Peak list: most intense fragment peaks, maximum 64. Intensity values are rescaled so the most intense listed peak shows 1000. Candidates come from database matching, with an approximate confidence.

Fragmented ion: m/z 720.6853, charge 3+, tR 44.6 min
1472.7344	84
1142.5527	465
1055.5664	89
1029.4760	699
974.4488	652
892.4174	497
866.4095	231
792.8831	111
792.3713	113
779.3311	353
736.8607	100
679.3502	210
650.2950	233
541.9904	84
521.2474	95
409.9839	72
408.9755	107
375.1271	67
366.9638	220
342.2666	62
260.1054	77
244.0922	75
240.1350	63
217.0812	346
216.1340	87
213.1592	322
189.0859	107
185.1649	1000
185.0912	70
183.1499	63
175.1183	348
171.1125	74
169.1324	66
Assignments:
y1 +R 175.1183
y4 +QMS 521.2474
y5 +E 650.2950
y6 +E 779.3311
y7 +L 892.4174
y8 +H 1029.4760
y9 +L 1142.5527
y11 2+ +SK 679.3502
y12 +D 1472.7344
y12 2+ 736.8607
y14 2+ +MQ 866.4095
y16 2+ +SE 974.4488
b2 +LV 213.1592
y13-NH3 2+ 792.3713
a2 185.1649
internal-SE-CO 189.0859
internal-SK 216.1340
internal-SE 217.0812
internal-QD 244.0922
internal-MQ 260.1054
Proposed sequence: LVSEMQDSKLHLEEQMSR
Certainty: 99%
Other contenders: none in contention
PTMs: none
Molecular formula: C89H150N26O32S2
Monoisotopic mass: 2159.0351 Da
Precursor mass error: -0.5 ppm
Matched intensity: 84%
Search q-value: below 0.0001
Source protein: Myosin motor domain-containing protein (DPMN_000729, A0A9D4MHX9)
Protein positions: 1728-1745
Organism: Dreissena polymorpha
Order taken from the database: L1-V2, S3-E4, M5-Q6, S8-K9, Q15-S17

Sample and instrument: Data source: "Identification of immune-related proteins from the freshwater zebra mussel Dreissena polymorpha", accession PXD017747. Sample origin: Dreissena polymorpha. Proteins were digested with trypsin. The spectra were recorded on Q Exactive HF.